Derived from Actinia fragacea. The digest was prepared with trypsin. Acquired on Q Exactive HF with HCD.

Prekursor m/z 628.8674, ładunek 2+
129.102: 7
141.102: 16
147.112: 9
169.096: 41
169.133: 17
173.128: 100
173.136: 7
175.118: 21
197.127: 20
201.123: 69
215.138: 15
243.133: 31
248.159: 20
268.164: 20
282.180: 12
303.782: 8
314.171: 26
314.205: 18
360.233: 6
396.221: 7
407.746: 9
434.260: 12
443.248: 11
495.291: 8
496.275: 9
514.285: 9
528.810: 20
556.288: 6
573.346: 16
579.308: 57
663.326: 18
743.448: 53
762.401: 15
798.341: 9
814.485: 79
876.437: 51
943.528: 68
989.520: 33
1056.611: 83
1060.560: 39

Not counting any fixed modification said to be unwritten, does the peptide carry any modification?
Yes - carbamidomethylation on K10.

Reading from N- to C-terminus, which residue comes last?
R = arginine.

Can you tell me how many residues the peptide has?
Number of residues: 11.

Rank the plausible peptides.
TVLEALGNVK[Carbamidomethyl]R
Certainty: high
Alternatives: -

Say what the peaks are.
ion	m/z
a2+	173.128
y9+	1056.611
y7+	814.485
b2+	201.123
y8+	943.528
y6+	743.448
internal LE	243.133
internal LEA	314.171
y1+	175.118
y9++	528.810
b3+	314.205
y4+	573.346
internal LE-CO	215.138
b4+	443.248
b5-H2O+	496.275
y7++	407.746
b5+	514.285
y2+	360.233

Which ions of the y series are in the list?
y1, y2, y4, y6, y7, y8 and y9.